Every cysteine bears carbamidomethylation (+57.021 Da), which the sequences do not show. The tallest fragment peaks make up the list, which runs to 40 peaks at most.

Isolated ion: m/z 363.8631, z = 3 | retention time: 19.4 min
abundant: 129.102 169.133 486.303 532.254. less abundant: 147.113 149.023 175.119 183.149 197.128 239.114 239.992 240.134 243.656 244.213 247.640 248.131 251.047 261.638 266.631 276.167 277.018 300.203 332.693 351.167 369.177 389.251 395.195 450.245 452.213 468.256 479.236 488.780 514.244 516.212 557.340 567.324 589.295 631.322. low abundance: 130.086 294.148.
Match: QKEM(ox)APITR
ID confidence: very strong, 99%
Lower-ranked matches: -
PTMs: oxidation on M4 | Error: +2.4 ppm | Cleavages seen: 5 of 8 | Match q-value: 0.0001 | Protein's organism: Entamoeba histolytica | Precursor neutral mass: 1088.567 Da
Ions assigned: y4 at 486.303 | y3 at 389.251 | y1 at 175.119 | y4²⁺ at 243.656 | y2 at 276.167 | b4-NH3 at 516.212 | b3-NH3 at 369.177 | b2-NH3 at 240.134 | b6²⁺ at 351.167 | y5 at 557.340

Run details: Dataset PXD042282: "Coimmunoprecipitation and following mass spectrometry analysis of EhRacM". This sample is of Entamoeba histolytica HM-1:IMSS origin. Sample conditions: strain: HM-1:IMSS; material: trophozoites; genotype: HA-EhRacM overexpression; treatment: DSP crosslinking; medium: BIS medium; extract: anti-HA co-immunoprecipitation eluate. enzyme=trypsin. Data acquired on Orbitrap Fusion Lumos.